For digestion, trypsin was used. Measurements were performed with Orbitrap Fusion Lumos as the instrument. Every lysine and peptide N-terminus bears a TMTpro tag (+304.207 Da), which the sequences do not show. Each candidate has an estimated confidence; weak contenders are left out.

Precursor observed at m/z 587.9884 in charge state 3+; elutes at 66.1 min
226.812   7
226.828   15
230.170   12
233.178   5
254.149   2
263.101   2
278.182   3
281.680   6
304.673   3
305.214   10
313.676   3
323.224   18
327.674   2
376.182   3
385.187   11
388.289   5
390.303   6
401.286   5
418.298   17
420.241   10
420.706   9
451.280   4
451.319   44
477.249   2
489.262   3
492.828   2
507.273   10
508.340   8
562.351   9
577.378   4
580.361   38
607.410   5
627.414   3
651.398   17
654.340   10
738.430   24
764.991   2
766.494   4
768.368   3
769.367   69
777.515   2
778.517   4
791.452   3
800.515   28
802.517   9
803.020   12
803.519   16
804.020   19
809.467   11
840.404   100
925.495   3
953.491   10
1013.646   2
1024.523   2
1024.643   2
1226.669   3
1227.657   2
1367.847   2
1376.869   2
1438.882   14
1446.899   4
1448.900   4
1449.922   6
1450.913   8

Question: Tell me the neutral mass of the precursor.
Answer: It comes to 1760.943 Da, via (m/z − 1.00728) × 3.

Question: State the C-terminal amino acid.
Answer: K, lysine.

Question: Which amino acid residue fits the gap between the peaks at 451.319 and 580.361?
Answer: The difference is 129.042, which corresponds to glutamate (E), residue mass 129.043.

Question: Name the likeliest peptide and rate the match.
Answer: DSFDALASAEK (prob. 0.99)

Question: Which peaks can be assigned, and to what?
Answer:
263.101: internal FD
281.680: y2-H2O^2
305.214: cleaved tag
420.241: b1
451.319: y1
489.262: b2-H2O
507.273: b2
562.351: y2-H2O
580.361: y2
651.398: y3
654.340: b3
738.430: y4
769.367: b4
791.452: y5-H2O
809.467: y5
840.404: b5
925.495: a6
953.491: b6
1024.523: b7

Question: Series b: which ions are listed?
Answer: b1, b2, b3, b4, b5, b6 and b7.

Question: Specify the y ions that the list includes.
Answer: y1, y2, y3, y4 and y5.

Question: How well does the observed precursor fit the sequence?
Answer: Since the calculated m/z is 587.9887, the error works out to -0.5 ppm.

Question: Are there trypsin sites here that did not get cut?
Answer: No, none.